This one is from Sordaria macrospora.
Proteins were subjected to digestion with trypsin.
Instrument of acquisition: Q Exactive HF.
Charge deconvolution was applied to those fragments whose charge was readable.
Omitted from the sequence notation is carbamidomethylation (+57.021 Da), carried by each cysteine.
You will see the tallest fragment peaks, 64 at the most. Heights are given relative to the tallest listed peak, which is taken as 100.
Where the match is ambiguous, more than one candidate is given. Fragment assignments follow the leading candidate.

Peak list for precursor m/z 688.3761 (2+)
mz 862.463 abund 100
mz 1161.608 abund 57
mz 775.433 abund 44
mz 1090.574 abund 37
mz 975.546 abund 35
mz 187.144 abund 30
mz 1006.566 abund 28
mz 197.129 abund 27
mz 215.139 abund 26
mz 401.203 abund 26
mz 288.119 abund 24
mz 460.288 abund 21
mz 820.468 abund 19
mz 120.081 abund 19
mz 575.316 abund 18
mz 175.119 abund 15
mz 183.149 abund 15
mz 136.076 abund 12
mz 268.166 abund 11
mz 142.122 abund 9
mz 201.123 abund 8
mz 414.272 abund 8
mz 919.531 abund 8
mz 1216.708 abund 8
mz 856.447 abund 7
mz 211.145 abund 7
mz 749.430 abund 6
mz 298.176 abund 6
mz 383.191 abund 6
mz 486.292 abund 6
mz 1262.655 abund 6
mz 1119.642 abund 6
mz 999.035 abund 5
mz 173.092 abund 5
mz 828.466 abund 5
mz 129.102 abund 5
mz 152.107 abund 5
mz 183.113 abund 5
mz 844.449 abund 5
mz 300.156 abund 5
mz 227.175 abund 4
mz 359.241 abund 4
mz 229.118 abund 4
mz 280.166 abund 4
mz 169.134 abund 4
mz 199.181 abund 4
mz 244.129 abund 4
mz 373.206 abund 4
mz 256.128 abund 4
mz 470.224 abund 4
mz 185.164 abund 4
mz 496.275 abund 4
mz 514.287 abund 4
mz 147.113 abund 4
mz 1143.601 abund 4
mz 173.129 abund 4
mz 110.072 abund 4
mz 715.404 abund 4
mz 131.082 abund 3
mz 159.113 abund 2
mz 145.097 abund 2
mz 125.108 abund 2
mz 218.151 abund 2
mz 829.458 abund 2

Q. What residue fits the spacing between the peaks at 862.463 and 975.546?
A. They sit 113.083 apart, and that matches leucine or isoleucine (L/I) (residue mass 113.084).

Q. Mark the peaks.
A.
175.119,y1
359.241,y3
460.288,y4
575.316,y5
775.433,y7
862.463,y8
975.546,y9
1090.574,y10
1161.608,y11
1262.655,y12
215.139,b2
401.203,b4
514.287,b5
844.449,y8-H2O
1143.601,y11-H2O
197.129,b2-H2O
268.166,b3-H2O
383.191,b4-H2O
496.275,b5-H2O
187.144,a2
373.206,a4
486.292,a5
145.097,internal TA-CO
173.092,internal TA
173.129,internal LS-CO
183.113,internal LS-H2O
201.123,internal LS
229.118,internal DL
288.119,internal TAD
300.156,internal ADL

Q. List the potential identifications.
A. LTADLSSLDTALR
Chance of being right: 0.99

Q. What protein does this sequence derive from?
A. Transport protein USO1 (SMACR_09359, A0A8S8ZFR5), residues 2076 to 2088.

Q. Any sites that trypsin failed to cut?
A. None were missed.

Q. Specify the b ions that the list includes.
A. b2, b4 and b5.

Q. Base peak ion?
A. The peak at m/z 862.463 is y8: the last 8 residues (SSLDTALR), charge 1+.